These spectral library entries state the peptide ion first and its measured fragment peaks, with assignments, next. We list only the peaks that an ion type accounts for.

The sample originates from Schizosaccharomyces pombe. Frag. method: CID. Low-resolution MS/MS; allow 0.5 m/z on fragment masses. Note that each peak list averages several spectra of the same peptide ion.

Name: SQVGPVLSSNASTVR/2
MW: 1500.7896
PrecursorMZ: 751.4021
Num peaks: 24
274.20 10 y2
372.10 10 b4
533.30 15 y5
565.90 14 y11^2+
568.30 21 b6
644.10 100 y13^2+
663.40 25 b7-H2O
681.40 15 b7
741.90 74 parent-H2O^2+
768.40 9 b8
821.40 80 y8
822.50 18 y8 M+1
934.50 86 y9
935.50 31 y9 M+1
1127.50 15 b12
1130.60 52 y11
1131.60 35 y11 M+1
1187.60 91 y12
1188.40 35 y12 M+1
1210.50 10 b13-H2O
1228.60 9 b13
1286.60 15 y13
1287.60 8 y13 M+1
1327.60 8 b14
Match probability: 99%

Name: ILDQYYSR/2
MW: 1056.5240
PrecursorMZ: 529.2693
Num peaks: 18
199.20 12 a2
227.20 14 b2
244.20 2 y2-H2O
262.20 6 y2
342.30 5 b3
425.30 17 y3
426.30 3 y3 M+1
470.30 3 b4
588.30 19 y4
589.30 5 y4 M+1
633.40 6 b5
698.30 2 y5-H2O
716.50 16 y5
717.50 4 y5 M+1
814.40 4 y6-NH3
831.30 100 y6
832.30 31 y6 M+1
944.30 9 y7
Match probability: 99%

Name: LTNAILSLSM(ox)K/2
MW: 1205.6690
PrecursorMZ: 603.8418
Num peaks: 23
187.20 11 a2
215.20 9 b2
381.20 35 y3
400.30 20 b4
485.30 7 a5
494.30 19 y4
496.20 15 b5-NH3
513.30 28 b5
563.30 12 y5-H2O
581.30 95 y5
582.40 24 y5 M+1
594.70 100 parent-H2O^2+
608.50 7 b6-H2O
626.40 21 b6
676.40 6 y6-H2O
694.30 92 y6
713.40 8 b7
807.40 44 y7
808.40 19 y7 M+1
826.50 13 b8
878.50 11 y8
992.50 48 y9
993.40 9 y9 M+1
Match probability: 99%

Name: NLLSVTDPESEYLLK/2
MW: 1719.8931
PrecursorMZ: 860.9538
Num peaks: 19
341.20 18 b3
428.10 7 b4
509.20 20 b5-H2O
610.30 14 b6-H2O
628.50 10 b6
725.40 7 b7-H2O
743.30 25 b7
747.20 26 y13^2+
851.80 10 parent-H2O^2+
978.40 70 y8
979.40 11 y8 M+1
1093.40 54 y9
1094.40 10 y9 M+1
1194.60 100 y10
1293.40 19 y11
1380.70 60 y12
1461.50 13 b13
1493.50 10 y13
1556.90 7 b14-H2O
Match probability: 99%

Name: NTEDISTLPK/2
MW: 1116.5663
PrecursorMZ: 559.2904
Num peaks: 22
188.00 9 a2
216.00 28 b2
244.20 67 y2
345.20 8 b3
357.20 16 y3
378.20 8 y7-H2O^2+
458.30 17 y4
460.20 14 b4
502.30 16 y9^2+
632.20 8 a6
642.20 8 b6-H2O
658.50 41 y6
659.50 10 y6 M+1
743.50 8 b7-H2O
773.40 81 y7
774.30 23 y7 M+1
856.30 33 b8-H2O
857.40 22 b8-H2O M+1
874.30 17 b8
884.40 11 y8-H2O
902.40 100 y8
903.50 34 y8 M+1
Match probability: 99%

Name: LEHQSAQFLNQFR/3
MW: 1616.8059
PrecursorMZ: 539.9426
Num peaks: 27
322.20 18 y2
339.40 9 y5^2+
380.40 7 b3
397.70 16 b7^2+
413.00 17 y6^2+
450.30 17 y3
462.40 23 b8-H2O^2+
471.30 32 b8^2+
476.80 15 y7^2+
508.40 8 b4
519.00 41 b9-H2O^2+
528.10 85 b9^2+
564.30 100 y4
565.40 24 y4 M+1
585.00 9 b10^2+
648.80 25 b11^2+
660.40 8 y5-NH3
666.40 15 b6
677.40 34 y5
678.40 11 y5 M+1
688.40 9 y11^2+
722.60 11 b12^2+
794.40 16 b7
795.50 8 b7 M+1
824.40 29 y6
825.40 13 y6 M+1
941.40 12 b8
Match probability: 99%